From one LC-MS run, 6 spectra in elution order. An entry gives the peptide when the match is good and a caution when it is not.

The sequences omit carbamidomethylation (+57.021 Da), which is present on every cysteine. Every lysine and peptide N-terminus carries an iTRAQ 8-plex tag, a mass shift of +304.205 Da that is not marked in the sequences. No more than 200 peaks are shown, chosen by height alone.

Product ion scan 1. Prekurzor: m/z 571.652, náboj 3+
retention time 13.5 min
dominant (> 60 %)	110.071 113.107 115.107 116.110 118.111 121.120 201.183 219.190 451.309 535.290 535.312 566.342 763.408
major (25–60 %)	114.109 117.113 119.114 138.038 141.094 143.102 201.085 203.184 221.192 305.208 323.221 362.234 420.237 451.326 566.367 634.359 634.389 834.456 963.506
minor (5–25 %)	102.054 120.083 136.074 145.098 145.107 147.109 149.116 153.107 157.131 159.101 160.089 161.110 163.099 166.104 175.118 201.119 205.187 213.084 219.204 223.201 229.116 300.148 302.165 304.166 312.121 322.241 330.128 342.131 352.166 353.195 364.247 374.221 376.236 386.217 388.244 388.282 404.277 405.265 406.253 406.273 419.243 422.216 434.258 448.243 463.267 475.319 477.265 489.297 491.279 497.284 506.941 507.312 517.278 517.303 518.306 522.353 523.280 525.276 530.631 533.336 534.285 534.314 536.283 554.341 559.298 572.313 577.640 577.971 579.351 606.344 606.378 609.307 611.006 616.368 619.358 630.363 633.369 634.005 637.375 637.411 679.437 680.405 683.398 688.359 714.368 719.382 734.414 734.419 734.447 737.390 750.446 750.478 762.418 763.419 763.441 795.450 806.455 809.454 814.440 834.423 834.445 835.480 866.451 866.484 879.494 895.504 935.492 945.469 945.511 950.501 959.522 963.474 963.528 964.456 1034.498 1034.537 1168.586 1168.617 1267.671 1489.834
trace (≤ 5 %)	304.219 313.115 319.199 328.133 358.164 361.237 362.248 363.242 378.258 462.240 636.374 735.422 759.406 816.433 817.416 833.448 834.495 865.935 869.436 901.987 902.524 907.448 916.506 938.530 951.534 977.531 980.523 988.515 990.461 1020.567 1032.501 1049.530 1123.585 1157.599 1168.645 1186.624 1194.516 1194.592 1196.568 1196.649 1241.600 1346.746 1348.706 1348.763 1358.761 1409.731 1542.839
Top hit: TEVEAEAIDK
Estimated confidence: 99%
Close rivals: -
Marked peaks: 102.054: E immonium; 113.107: tag reporter; 114.109: tag reporter; 115.107: tag reporter; 116.110: tag reporter; 117.113: tag reporter; 118.111: tag reporter; 119.114: tag reporter; 121.120: tag reporter; 358.164: internal EVE; 406.253: b_1; 451.326: y_1; 507.312: a_2; 517.303: b_2-H2O; 535.312: b_2; 566.342: y_2; 606.378: a_3; 616.368: b_3-H2O; 634.359: b_3; 679.437: y_3; 735.422: a_4; 750.478: y_4; 763.408: b_4; 806.455: a_5; 816.433: b_5-H2O; 834.456: b_5; 879.494: y_5; 963.506: b_6; 1034.537: b_7

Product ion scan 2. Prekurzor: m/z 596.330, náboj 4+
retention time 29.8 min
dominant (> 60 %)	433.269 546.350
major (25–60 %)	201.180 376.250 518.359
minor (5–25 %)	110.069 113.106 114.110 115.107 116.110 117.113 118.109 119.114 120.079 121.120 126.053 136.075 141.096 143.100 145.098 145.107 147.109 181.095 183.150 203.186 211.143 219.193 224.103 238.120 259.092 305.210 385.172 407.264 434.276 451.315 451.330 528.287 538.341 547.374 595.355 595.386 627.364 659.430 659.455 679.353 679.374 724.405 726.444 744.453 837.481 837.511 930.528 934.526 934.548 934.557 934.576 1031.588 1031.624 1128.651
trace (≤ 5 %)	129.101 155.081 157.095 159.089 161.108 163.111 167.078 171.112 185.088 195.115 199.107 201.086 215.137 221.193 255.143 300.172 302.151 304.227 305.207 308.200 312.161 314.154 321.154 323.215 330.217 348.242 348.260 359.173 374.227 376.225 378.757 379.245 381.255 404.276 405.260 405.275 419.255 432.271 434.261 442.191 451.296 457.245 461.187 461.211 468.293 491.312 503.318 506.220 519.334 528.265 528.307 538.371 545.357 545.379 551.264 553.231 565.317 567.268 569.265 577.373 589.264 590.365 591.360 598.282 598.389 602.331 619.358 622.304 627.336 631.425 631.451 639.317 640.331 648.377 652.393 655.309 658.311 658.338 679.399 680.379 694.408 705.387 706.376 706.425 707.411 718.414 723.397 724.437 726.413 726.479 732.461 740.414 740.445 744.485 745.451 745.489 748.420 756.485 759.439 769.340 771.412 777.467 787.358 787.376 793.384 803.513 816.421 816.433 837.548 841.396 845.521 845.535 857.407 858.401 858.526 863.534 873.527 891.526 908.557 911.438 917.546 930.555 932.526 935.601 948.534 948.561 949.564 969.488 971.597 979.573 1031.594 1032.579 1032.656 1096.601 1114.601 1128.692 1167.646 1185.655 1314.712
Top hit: AGIPTFGPSAEAAALEGSK
Estimated confidence: 99%
Close rivals: -
Marked peaks: 113.106: tag reporter; 114.110: tag reporter; 115.107: tag reporter; 116.110: tag reporter; 117.113: tag reporter; 118.109: tag reporter; 119.114: tag reporter; 121.120: tag reporter; 302.151: internal FGP; 305.210: whole tag; 348.260: a_1; 376.250: b_1; 385.172: internal PSAE; 419.255: y_5++; 433.269: b_2; 434.276: b_2 iso1; 451.315: y_1; 518.359: a_3; 538.341: y_2; 546.350: b_3; 724.405: y_4; 726.444: b_5-H2O; 744.453: b_5; 745.451: b_5 iso1; 837.511: y_5; 873.527: b_6-H2O; 891.526: b_6; 930.528: b_7-H2O; 948.534: b_7; 979.573: y_7; 1114.601: b_9-H2O; 1185.655: b_10-H2O; 1314.712: b_11-H2O
Probably mixed in: AGLLPPPPIVAAGGPR, charge 3, m/z 596.36; its peaks: 528.287: y_6; 756.485: b_5; 934.548: y_10; 1031.594: y_11; 1128.651: y_12

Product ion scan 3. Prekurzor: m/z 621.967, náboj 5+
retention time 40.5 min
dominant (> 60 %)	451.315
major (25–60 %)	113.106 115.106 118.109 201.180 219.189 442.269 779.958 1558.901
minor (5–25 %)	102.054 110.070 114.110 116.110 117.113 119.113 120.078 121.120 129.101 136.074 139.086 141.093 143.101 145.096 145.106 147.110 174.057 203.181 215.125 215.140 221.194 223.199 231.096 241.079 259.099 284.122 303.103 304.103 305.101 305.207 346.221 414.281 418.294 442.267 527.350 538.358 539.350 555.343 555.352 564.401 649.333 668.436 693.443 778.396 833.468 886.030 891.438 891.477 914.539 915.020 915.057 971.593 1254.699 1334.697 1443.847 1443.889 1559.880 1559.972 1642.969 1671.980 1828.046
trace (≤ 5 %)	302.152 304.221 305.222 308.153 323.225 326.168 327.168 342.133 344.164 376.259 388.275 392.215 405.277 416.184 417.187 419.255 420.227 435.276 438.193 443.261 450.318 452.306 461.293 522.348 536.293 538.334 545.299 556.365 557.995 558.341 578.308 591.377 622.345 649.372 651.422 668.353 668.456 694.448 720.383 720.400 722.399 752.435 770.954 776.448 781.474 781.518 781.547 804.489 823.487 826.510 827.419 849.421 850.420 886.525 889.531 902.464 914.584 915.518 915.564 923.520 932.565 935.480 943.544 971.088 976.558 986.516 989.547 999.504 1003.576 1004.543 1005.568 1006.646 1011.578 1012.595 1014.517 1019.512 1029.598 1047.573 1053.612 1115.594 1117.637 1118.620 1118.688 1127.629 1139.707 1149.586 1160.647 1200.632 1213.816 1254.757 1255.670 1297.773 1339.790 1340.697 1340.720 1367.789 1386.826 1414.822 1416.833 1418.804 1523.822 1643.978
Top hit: HLILKDDDIVGILETEEIK
Estimated confidence: 99%
Close rivals: -
Marked peaks: 102.054: E immonium; 110.070: H immonium; 113.106: tag reporter; 114.110: tag reporter; 115.106: tag reporter; 116.110: tag reporter; 117.113: tag reporter; 118.109: tag reporter; 119.113: tag reporter; 121.120: tag reporter; 405.277: b_5+++; 414.281: a_1; 442.269: b_1; 451.315: y_1; 527.350: a_2; 555.352: b_2; 557.995: b_9+++; 564.401: y_2; 668.436: b_3; 693.443: y_3; 694.448: y_3 iso1; 770.954: b_8-H2O++; 779.958: b_8++; 781.518: b_4; 886.030: b_10++; 886.525: b_10++ iso1; 914.539: b_11++; 923.520: y_5; 971.088: b_12++; 971.593: b_12++ iso1; 1213.816: b_5; 1416.833: y_10-H2O; 1443.889: b_7; 1558.901: b_8; 1643.978: a_9; 1671.980: b_9; 1828.046: b_11

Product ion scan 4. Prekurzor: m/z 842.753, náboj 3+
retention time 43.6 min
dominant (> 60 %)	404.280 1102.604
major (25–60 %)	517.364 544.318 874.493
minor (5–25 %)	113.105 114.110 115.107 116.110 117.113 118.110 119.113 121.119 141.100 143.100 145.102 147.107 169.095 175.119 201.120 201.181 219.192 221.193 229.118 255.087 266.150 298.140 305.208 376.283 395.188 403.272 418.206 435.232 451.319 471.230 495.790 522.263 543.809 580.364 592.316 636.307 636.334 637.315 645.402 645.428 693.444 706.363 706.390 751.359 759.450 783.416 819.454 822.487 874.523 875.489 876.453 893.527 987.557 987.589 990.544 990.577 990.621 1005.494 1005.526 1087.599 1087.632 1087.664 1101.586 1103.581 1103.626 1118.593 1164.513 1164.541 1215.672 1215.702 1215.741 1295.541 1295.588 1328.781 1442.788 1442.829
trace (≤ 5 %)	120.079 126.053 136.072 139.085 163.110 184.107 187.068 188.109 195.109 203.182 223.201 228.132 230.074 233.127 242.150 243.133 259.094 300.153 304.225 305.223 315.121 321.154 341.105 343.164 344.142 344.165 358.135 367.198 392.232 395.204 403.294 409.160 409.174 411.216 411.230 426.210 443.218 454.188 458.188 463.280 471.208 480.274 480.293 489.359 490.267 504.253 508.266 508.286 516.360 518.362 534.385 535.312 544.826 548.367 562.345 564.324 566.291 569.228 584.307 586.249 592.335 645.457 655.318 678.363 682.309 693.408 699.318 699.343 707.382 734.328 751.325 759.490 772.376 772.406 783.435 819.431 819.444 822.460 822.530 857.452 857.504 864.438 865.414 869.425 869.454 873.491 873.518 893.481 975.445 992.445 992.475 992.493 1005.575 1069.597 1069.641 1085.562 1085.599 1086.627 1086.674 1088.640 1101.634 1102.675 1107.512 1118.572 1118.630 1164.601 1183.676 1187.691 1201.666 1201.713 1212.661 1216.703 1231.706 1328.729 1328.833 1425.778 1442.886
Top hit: SAENLGELLMGDQIDNSPYR
Estimated confidence: 80%
Close rivals: SAENIGELLMGDQIDNSPYR (confidence 10%)
I/L variants: identical fragment masses.
Marked peaks for the first candidate: 113.105: tag reporter; 114.110: tag reporter; 115.107: tag reporter; 116.110: tag reporter; 117.113: tag reporter; 118.110: tag reporter; 119.113: tag reporter; 121.119: tag reporter; 136.072: Y immonium; 175.119: y_1; 321.154: y_2-NH3; 418.206: y_3-NH3; 435.232: y_3; 463.280: b_2; 504.253: y_4-H2O; 522.263: y_4; 564.324: a_3; 592.316: b_3; 636.307: y_5; 706.363: b_4; 751.325: y_6; 819.454: b_5; 876.453: b_6; 975.445: y_8-NH3; 992.493: y_8; 1005.526: b_7; 1101.586: b_8-NH3; 1107.512: y_9; 1118.593: b_8; 1164.541: y_10; 1295.588: y_11

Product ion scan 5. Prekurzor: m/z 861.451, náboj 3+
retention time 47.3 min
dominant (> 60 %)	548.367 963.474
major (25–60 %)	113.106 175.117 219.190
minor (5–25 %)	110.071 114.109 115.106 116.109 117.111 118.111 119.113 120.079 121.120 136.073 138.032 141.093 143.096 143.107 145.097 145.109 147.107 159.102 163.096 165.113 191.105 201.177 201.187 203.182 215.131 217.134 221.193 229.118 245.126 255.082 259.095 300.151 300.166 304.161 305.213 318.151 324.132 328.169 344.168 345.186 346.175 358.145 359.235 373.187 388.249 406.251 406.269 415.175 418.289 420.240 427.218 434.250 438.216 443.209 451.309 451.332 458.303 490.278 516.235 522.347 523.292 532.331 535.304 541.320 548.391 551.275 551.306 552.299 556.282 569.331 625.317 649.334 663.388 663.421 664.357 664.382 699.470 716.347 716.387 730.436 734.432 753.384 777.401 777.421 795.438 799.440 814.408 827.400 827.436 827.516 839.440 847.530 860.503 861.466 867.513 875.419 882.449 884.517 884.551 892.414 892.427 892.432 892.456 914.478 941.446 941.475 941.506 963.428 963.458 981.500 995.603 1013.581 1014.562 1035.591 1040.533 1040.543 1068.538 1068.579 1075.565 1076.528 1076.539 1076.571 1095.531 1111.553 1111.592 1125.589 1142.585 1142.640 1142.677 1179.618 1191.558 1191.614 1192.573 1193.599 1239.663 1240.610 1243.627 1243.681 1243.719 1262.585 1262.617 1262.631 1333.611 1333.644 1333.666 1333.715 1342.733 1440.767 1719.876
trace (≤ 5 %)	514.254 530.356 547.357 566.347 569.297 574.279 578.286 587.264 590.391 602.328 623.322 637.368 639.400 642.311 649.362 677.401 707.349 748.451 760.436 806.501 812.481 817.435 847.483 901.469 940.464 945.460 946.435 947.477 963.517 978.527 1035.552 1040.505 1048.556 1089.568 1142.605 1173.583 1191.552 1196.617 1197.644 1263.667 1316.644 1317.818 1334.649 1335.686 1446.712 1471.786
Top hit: DMLYNVAEVTEEGQQIVIAR
Estimated confidence: 99%
Close rivals: -
Marked peaks: 113.106: tag reporter; 114.109: tag reporter; 115.106: tag reporter; 116.109: tag reporter; 117.111: tag reporter; 118.111: tag reporter; 119.113: tag reporter; 121.120: tag reporter; 136.073: Y immonium; 175.117: y_1; 305.213: whole tag; 359.235: y_3; 420.240: b_1; 434.250: y_8-NH3++; 458.303: y_4; 523.292: a_2; 551.275: b_2; 664.357: b_3; 827.436: b_4; 827.516: y_7; 867.513: y_8-NH3; 884.517: y_8; 941.475: b_5; 1013.581: y_9; 1040.543: b_6; 1111.592: b_7; 1125.589: y_10-NH3; 1142.605: y_10; 1240.610: b_8; 1243.681: y_11; 1342.733: y_12; 1471.786: y_13

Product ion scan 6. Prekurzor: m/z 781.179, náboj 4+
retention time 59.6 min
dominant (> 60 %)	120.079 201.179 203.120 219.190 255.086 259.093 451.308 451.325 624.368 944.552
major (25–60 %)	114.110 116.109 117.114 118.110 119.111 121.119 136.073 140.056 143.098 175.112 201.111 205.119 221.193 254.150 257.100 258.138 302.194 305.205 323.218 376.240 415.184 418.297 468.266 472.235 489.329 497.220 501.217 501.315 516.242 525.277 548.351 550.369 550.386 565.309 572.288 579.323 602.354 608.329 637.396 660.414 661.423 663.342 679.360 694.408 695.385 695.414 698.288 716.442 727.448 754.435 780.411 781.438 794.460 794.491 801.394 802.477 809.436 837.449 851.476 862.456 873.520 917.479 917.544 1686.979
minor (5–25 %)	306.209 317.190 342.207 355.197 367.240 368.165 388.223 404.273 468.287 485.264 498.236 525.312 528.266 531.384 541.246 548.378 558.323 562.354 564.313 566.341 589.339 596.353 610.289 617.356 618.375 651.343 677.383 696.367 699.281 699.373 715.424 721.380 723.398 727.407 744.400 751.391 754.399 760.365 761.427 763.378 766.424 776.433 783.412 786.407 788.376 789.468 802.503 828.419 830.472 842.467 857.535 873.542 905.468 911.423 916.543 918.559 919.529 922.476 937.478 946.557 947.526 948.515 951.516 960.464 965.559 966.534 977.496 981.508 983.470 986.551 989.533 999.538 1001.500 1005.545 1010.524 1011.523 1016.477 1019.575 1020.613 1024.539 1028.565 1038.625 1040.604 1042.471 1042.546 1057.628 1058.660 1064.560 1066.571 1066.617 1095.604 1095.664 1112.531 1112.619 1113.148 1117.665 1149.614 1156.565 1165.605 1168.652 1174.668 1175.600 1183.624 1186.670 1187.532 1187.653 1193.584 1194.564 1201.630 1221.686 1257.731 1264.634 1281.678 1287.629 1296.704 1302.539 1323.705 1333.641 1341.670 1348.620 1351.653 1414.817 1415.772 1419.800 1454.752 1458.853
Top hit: YGVAVGNTPGVLTETTAELAASLTLAAAR
Estimated confidence: 90%
Close rivals: -
Marked peaks: 114.110: tag reporter; 116.109: tag reporter; 117.114: tag reporter; 118.110: tag reporter; 119.111: tag reporter; 121.119: tag reporter; 136.073: Y immonium; 317.190: y_3; 388.223: y_4; 468.266: b_1; 501.315: y_5; 602.354: y_6; 624.368: b_3; 677.383: b_4-H2O; 695.414: b_4; 786.407: y_16-NH3++; 794.460: b_5; 802.477: y_8; 851.476: b_6; 873.520: y_9; 944.552: y_10; 947.526: b_7-H2O; 948.515: b_7-NH3; 951.516: y_19++; 1019.575: y_21-H2O++; 1028.565: y_21++; 1040.604: y_11-NH3; 1057.628: y_11; 1066.571: b_8; 1168.652: y_12-H2O; 1186.670: y_12; 1257.731: y_13; 1414.817: b_12-H2O; 1415.772: b_12-NH3

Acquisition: Material from Arachis hypogaea was analysed. Recorded for this sample: run type: fraction series; material: shell; extract: high-pH reversed-phase peptide fraction; itraq channels: mixed treatment conditions. Proteins were cut into peptides with trypsin. Source instrument: TripleTOF 5600.